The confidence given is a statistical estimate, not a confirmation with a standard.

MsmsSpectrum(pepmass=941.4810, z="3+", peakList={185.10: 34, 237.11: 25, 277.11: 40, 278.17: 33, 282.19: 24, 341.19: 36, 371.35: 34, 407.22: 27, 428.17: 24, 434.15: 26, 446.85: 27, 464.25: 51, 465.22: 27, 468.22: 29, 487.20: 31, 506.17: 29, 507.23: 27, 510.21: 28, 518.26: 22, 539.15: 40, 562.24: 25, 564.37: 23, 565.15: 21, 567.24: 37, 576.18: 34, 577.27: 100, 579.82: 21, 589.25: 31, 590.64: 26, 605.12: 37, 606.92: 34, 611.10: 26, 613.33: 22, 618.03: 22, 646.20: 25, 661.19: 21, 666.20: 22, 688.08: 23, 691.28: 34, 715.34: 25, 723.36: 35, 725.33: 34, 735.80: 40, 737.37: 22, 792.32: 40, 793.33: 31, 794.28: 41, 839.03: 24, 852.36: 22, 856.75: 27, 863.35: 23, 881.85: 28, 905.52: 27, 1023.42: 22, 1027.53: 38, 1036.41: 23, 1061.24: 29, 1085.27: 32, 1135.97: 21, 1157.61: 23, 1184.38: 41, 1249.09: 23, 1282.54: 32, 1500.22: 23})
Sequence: FEAGTPAIGEAIALGAAVDYLTNIGMEK
ID confidence: 90%
Modified residues: none
Theoretical neutral mass: 2821.4208 Da
Error: +0.1 ppm
Explained intensity: 23%
Cleavages seen: 11 of 27
Protein: cysteine desulfurase (Tery_4358, Q10WM4)
Species: Trichodesmium erythraeum
Residues whose order the peaks leave open: F1-E2, A3-T5, P6-I12, A13-A16, V18-Y20, M26-K28
What each peak is: 277.11 is b2, 407.22 is y3, 464.25 is y4, 506.17 is b5, 577.27 is y5, 691.28 is y6, 735.80 is b16++, 792.32 is y7, 905.52 is y8, 1157.61 is b12, 1282.54 is y11

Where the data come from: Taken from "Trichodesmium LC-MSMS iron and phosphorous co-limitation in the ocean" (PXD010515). Sample: Trichodesmium erythraeum IMS101. Sample details: strain: IMS101. The enzyme used for digestion was trypsin. Tandem mass spectra were obtained on Orbitrap Fusion. Fragment tolerance: 0.5 m/z.